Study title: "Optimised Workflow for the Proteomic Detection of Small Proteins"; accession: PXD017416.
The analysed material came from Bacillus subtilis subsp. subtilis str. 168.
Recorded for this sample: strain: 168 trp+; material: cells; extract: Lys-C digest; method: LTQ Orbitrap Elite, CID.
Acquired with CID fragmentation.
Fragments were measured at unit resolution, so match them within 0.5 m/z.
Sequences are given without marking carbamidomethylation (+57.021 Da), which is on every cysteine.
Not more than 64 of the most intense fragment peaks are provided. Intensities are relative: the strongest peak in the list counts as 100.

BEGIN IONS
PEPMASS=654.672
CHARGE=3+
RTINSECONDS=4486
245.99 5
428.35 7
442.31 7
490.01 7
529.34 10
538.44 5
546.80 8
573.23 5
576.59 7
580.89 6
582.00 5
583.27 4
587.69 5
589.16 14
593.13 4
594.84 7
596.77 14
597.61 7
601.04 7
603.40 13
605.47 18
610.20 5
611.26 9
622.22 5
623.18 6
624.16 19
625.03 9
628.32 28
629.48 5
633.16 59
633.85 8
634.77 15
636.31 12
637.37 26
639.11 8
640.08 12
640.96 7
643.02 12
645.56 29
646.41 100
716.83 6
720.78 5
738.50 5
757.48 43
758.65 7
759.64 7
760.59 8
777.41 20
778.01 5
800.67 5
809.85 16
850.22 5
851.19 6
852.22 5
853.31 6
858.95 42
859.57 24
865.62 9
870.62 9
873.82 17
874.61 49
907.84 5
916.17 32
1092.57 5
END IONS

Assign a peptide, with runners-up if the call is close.
MNYNIRGENIEVTPALK
Est. probability: 0.90

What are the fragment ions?
b2 at 245.99 | y4 at 428.35 | b8(2+) at 490.01 | y5 at 529.34 | b9(2+) at 546.80 | b10(2+) at 603.40 | y16(3+) or y6-NH3 at 611.26 | y6 at 628.32 | y6 13C at 629.48 | b5 at 636.31 | y7 at 757.48 | y7 13C at 758.65 | y14(2+) at 777.41 | y15(2+) at 858.95 | y8 at 870.62 | y16(2+) at 916.17 | b9 at 1092.57

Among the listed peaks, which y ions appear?
y4, y5, y6, y7, y8, y14, y15 and y16.

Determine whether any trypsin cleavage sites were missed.
1 skipped, after R6.

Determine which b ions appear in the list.
b2, b5, b8, b9 and b10.